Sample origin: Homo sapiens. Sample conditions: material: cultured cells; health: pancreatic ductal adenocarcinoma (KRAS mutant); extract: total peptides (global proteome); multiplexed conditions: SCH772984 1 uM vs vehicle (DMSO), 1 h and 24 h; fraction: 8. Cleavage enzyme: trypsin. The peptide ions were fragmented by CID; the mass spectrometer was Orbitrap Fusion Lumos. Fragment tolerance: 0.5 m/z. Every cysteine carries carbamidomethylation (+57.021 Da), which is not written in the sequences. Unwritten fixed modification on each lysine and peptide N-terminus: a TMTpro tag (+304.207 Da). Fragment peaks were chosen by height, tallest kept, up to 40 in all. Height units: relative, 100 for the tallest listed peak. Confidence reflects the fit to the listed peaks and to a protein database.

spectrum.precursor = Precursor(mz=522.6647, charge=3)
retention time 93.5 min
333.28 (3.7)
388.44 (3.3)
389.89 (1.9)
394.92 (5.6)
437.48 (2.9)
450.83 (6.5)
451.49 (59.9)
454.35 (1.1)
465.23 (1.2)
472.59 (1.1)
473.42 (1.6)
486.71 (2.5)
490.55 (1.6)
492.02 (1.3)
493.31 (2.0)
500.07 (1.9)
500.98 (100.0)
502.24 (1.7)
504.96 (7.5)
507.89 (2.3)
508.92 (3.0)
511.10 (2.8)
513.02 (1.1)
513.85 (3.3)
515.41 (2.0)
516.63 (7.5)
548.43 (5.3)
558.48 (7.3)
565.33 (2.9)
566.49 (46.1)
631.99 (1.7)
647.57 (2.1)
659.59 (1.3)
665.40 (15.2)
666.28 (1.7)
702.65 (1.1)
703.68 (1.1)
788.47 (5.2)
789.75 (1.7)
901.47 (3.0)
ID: LIQEIVDK
Confidence: moderate
Close rivals: QLLELVDK (very weak)
The evidence is split between these peptides.
Neutral mass: 1564.972 Da
Labelled peaks under the best match:
| m/z | ion |
|---|---|
| 566.49 | y2 |
| 665.40 | y3 |
| 333.28 | y3^2 |
| 788.47 | b4 |
| 394.92 | b4^2 |
| 901.47 | b5 |
| 500.98 | b6^2 |
| 558.48 | b7^2 |
| 548.43 | y2-H2O |
| 451.49 | b5^2 or y1 |
| 666.28 | y3 M+1 |